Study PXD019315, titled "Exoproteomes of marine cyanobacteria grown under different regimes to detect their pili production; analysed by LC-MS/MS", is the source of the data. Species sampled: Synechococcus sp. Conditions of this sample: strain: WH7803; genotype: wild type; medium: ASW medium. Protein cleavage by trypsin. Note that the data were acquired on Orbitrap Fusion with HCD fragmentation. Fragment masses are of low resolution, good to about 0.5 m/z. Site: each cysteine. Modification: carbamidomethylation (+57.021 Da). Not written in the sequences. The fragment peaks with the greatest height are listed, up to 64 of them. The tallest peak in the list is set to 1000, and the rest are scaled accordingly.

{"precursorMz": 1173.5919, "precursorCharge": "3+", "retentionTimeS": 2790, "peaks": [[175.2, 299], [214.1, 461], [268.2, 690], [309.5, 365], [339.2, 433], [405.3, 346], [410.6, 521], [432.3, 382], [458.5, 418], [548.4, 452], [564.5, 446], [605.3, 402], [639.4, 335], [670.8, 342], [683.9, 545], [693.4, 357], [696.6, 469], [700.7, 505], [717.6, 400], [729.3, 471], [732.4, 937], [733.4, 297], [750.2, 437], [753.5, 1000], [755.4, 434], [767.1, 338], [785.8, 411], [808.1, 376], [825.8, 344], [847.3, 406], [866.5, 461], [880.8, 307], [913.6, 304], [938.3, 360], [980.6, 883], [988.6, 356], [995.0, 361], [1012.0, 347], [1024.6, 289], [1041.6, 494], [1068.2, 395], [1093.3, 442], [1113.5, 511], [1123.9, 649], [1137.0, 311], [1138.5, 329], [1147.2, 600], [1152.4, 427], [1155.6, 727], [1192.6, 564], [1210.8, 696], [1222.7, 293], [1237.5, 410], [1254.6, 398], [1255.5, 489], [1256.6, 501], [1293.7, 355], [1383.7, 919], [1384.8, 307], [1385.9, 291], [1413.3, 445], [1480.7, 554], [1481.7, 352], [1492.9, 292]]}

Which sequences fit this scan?
VNAGHGLTYQNVEPVAAIEGM(+15.99)EELNIGHTIVAR (very high, 99%)

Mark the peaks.
175.2 is y1+ | 458.5 is y4+ | 696.6 is y6+ | 753.5 is y7+ | 866.5 is y8+ | 980.6 is y9+ | 1222.7 is y11+ | 214.1 is b2+ | 913.6 is b9+ | 1041.6 is b10+ | 1155.6 is b11+ | 1254.6 is b12+ | 1024.6 is b10-NH3+ | 1383.7 is b13+ or b26++ | 1480.7 is b14+ or b28++

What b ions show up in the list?
b2, b9, b10, b11 and b12.

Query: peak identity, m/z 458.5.
m/z: 458.5 | Ion: y4+ | Description: the last 4 residues (IVAR), charge 1+

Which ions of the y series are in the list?
y1, y4, y6, y7, y8, y9 and y11.